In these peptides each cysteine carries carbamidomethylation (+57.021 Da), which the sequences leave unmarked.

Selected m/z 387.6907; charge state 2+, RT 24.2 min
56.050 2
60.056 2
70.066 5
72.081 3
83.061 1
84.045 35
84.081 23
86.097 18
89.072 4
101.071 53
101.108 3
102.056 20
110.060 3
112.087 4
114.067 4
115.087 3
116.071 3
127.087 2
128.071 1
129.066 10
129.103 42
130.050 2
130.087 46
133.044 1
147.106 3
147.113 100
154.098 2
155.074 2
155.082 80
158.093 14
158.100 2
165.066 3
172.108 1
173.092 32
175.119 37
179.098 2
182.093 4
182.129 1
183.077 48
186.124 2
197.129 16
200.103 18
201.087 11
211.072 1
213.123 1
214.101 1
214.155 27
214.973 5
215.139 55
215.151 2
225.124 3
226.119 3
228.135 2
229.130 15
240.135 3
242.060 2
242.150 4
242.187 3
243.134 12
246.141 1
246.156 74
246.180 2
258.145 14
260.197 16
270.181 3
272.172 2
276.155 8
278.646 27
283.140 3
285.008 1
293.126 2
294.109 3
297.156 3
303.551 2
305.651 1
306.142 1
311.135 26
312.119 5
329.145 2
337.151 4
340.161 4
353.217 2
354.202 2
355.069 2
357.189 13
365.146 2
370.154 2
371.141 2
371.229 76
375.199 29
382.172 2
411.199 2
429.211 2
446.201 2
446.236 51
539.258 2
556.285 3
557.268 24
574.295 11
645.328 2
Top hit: EAQAEAR
Probability: 99%
Calculated mass: 773.3668 Da
Precursor error: +0.1 ppm
Intensity explained: 43%
Bond coverage: 6 of 6
Order not shown by the fragments: none
Fragment annotation: 175.12 -> y1 | 246.16 -> y2 | 375.20 -> y3 | 446.24 -> y4 | 574.30 -> y5 | 645.33 -> y6 | 201.09 -> b2 | 329.15 -> b3 | 158.09 -> y1-17 | 229.13 -> y2-17 | 357.19 -> y3-18 | 429.21 -> y4-17 | 556.29 -> y5-18 | 557.27 -> y5-17 | 278.65 -> y5-18^2 | 183.08 -> b2-18 | 311.14 -> b3-18 | 312.12 -> b3-17 | 382.17 -> b4-18 | 102.06 -> a1 | 173.09 -> a2 | 84.05 -> imm(E-18) | 101.07 -> imm(Q) | 112.09 -> imm(R-17)

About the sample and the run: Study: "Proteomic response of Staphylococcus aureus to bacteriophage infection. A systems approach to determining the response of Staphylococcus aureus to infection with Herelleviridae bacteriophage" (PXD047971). The sample was prepared from Staphylococcus aureus. Recorded for this sample: strain: SA191REV (sequence type 239); material: cells; medium: LB. Proteins were proteolysed with trypsin. MS instrument: Q Exactive HF.